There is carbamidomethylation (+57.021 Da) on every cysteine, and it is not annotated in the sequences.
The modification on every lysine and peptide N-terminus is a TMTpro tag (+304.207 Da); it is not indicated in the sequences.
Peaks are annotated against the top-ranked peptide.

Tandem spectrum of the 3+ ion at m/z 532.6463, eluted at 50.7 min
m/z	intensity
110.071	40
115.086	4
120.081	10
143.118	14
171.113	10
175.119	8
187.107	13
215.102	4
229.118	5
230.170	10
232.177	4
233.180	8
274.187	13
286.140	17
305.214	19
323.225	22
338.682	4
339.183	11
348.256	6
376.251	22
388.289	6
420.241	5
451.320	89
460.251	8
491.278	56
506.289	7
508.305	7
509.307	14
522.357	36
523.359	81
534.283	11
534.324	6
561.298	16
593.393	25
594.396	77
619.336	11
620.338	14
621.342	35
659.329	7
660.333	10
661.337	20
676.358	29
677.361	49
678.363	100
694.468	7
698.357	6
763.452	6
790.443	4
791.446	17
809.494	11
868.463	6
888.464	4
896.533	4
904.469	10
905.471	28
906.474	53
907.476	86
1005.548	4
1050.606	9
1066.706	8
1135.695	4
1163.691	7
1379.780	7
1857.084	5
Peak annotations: 451.320 [y1 +K]; 522.357 [y2 +A]; 593.393 [y3 +A]; 376.251 [b1 +A]; 491.278 [b2 +D]; 619.336 [b3 +Q]; 676.358 [b4 +G]; 904.469 [b6 +LD]; 659.329 [b4-NH3]; 348.256 [a1]; 286.140 [GLD internal]; 305.214 [whole tag]
Candidate sequences:
* ADQGLDVAAK, very high
Elemental formula: C57[13C]14H120N14[15N]4O22
Theoretical neutral mass: 1594.9176 Da
Mass error: -0.3 ppm
Share of listed intensity explained: 26%
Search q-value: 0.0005
Source protein: Microtubule-associated protein 2 (Map2, P15146)
Protein's organism: Rattus norvegicus
Observed mass: 1594.917 Da
Residues whose order the peaks leave open: L5-D6

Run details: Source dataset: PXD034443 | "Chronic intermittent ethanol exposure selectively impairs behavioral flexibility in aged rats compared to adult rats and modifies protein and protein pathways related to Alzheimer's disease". The sample analysed here came from Rattus norvegicus. Experimental condition: material: hippocampus; time: aged (70 weeks old at start); tmt mix: ethanol gavage and water gavage rats; fraction: 21. The proteins underwent trypsin digestion. The experiment used Q Exactive HF as its mass spectrometer.